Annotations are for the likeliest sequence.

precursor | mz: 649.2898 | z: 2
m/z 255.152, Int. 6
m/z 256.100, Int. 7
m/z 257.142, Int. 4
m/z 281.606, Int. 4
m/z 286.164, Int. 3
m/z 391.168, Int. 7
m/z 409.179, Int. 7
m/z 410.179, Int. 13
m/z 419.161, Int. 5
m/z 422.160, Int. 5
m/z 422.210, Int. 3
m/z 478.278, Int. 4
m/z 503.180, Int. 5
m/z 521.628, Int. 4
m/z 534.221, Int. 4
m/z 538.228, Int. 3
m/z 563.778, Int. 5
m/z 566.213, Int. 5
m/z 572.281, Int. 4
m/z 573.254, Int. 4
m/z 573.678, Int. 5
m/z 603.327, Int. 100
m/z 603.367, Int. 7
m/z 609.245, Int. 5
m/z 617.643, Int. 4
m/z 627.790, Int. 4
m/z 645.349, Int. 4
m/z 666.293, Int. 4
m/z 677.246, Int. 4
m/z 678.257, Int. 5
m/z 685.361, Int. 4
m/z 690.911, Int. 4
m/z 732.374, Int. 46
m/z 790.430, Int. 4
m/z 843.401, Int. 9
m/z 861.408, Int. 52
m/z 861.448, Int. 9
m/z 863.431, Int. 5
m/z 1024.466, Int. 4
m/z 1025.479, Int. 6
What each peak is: 603.327 [y5+], 732.374 [y6+ +E], 861.408 [y7+ +E], 1024.466 [y8+ +Y], 566.213 [b5+], 843.401 [y7-H2O+], 422.210 [y7-H2O++], 419.161 [b4-H2O+], 677.246 [b6-H2O+], 422.160 [int(YEE)]
Suggested sequence: ADSYEEPSFPR [90%]
Precursor mass error: +2.2 ppm
Cleavages seen: 4 of 10

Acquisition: Enzyme: trypsin.